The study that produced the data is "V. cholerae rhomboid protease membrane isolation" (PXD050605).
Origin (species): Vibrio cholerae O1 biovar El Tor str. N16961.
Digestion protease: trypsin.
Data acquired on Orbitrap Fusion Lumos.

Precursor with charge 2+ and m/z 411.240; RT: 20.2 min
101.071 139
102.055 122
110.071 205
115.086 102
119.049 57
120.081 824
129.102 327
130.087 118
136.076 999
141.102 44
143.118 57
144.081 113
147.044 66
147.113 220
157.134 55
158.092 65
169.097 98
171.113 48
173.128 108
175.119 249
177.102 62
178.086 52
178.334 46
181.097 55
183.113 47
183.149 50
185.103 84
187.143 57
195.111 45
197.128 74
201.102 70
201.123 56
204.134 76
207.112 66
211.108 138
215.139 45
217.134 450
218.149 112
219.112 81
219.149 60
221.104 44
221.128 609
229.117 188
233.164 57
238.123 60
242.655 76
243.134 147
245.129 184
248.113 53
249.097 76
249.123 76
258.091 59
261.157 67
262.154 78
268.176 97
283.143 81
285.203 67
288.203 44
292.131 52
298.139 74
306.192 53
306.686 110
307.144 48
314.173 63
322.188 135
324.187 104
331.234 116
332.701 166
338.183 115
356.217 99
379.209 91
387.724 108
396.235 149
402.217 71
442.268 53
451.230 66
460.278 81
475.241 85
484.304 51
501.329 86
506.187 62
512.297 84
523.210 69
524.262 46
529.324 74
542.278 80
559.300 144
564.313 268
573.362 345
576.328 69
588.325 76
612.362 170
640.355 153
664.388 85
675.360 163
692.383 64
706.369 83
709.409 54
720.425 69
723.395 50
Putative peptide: TFLELAK
Conf.: 99%
Other possibilities: none
Molecular formula: C39H64N8O11 | Intensity explained: 29% | Bonds covered: 6 of 6 | Protein: Transcriptional regulator, LysR family (VC_A1020, Q9KKT0) | Position in protein: 20-26 | Species: Vibrio cholerae | Neutral mass: 820.465 Da
Peak labels: E immonium 102.06 | F immonium 120.08 | y1-H2O 129.10 | y1-NH3 130.09 | y1 147.11 | y2-NH3 201.12 | y2 218.15 | a2 221.13 | b2 249.12 | int ELA 314.17 | y3 331.23 | int LEL 356.22 | y4-H2O 442.27 | y4 460.28 | y5 573.36 | b6 675.36 | y6 720.43